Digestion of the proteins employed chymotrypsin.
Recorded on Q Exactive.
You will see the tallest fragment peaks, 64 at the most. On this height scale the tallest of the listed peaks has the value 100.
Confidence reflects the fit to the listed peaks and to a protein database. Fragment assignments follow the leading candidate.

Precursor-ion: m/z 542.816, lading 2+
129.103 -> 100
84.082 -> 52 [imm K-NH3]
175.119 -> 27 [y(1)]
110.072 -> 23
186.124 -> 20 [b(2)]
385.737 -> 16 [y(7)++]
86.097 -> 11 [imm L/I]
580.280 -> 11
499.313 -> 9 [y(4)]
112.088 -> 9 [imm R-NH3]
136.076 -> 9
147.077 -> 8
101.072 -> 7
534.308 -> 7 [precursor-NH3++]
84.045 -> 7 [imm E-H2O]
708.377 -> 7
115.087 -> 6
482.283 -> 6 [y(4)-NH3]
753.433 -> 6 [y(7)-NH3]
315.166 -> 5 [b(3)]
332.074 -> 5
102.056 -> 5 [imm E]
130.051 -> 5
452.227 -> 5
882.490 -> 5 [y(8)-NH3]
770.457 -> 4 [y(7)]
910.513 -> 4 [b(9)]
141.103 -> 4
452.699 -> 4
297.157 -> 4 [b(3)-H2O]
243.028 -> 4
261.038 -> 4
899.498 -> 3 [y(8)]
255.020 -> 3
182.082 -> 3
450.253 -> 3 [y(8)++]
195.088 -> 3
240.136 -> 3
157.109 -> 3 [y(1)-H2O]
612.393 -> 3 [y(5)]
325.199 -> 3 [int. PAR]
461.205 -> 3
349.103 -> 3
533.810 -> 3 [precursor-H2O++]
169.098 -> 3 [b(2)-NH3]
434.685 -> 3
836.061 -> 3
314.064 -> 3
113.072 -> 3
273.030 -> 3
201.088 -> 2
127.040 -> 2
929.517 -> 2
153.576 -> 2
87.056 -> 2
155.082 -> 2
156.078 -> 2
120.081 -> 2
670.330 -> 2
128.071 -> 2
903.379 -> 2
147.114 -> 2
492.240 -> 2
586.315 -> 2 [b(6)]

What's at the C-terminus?
Arginine [R].

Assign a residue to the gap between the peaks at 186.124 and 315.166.
The residue mass of glutamate (E) is 129.043, which matches the gap of 129.042.

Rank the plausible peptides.
GKEGTLPARR 99%

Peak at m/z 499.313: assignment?
Peak at m/z 499.313, assigned y(4): the last 4 residues (PARR), charge 1+.